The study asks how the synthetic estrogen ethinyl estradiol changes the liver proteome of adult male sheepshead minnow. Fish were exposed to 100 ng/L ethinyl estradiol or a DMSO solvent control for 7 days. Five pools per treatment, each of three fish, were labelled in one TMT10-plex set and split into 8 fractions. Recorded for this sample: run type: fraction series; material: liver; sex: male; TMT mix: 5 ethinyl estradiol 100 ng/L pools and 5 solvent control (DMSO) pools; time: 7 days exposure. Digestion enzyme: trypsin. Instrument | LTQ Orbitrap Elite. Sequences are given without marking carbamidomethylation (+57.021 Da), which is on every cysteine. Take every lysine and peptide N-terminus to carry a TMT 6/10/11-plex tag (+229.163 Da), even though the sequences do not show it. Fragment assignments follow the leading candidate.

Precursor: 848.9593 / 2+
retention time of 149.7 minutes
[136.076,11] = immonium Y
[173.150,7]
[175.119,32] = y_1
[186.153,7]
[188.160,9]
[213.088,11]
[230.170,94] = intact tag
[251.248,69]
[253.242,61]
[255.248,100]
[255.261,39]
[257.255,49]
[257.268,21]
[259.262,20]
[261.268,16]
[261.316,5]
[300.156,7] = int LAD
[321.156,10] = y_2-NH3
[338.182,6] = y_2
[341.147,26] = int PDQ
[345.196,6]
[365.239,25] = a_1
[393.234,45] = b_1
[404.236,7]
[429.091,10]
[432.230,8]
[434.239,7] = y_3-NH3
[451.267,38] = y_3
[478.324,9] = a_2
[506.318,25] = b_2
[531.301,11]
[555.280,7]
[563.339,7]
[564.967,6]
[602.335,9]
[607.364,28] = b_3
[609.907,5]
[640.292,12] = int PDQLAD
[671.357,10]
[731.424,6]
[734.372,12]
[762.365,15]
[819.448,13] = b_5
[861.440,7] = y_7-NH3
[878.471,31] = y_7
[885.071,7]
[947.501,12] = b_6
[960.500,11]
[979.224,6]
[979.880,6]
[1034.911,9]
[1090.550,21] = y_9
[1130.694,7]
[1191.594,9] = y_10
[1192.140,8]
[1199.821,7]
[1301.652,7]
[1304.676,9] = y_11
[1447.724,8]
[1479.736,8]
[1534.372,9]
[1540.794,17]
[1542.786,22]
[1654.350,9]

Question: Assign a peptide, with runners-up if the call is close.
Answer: YITPDQLADLYR
ID confidence: very strong
Probably co-isolated: DSVACVVLTFK, 2+, precursor 848.99. Ions: b_2 432.230, b_3 531.301, b_4 602.335, b_5 762.365, b_7 960.500